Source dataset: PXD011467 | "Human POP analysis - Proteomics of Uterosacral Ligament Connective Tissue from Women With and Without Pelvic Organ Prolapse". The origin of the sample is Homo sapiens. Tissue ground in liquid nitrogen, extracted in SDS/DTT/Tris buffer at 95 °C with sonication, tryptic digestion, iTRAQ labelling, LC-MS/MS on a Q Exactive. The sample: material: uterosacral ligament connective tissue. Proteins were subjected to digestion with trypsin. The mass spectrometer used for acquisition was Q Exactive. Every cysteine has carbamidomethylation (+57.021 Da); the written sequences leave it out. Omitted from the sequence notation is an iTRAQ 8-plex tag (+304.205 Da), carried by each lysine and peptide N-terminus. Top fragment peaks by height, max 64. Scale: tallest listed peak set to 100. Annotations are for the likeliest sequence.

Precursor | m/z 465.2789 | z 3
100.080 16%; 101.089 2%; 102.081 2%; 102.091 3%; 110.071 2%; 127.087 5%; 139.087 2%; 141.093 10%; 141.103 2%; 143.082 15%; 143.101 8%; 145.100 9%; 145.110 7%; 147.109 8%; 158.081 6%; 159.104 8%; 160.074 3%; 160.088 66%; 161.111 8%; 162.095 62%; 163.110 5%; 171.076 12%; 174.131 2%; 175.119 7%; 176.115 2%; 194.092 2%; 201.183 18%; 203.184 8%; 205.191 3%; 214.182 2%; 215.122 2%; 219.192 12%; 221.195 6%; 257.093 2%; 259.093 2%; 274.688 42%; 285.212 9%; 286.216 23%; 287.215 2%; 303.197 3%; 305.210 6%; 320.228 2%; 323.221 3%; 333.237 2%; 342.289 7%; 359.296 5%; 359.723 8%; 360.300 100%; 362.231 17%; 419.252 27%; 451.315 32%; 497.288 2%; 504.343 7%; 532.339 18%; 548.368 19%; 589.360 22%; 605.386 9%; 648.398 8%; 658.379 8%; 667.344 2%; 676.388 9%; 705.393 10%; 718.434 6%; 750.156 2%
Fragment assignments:
m/z 451.315: y1 +K
m/z 548.368: y2 +P
m/z 274.688: y2^2+
m/z 605.386: y3 +G
m/z 303.197: y3^2+
m/z 718.434: y4 +P(+15.99)
m/z 359.723: y4^2+
m/z 362.231: b1 +G
m/z 419.252: b2 +G
m/z 532.339: b3 +L
m/z 589.360: b4 +G
m/z 676.388: b5 +S
m/z 658.379: b5-18
m/z 504.343: a3
m/z 648.398: a5
m/z 305.210: cleaved tag
Best match: GGLGSP(+15.99)GPK
Match confidence: strong, 90%
Alternative assignments: n/a
Mods: oxidation on P6; Elemental formula: C47[13C]14H104N16[15N]2O18; Calculated monoisotopic mass: 1392.8186 Da; Mass error: -2.7 ppm; Explained intensity: 33%; Backbone bonds with an ion: 8 of 8; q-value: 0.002; Taxon: Homo sapiens; Residues whose order the peaks leave open: none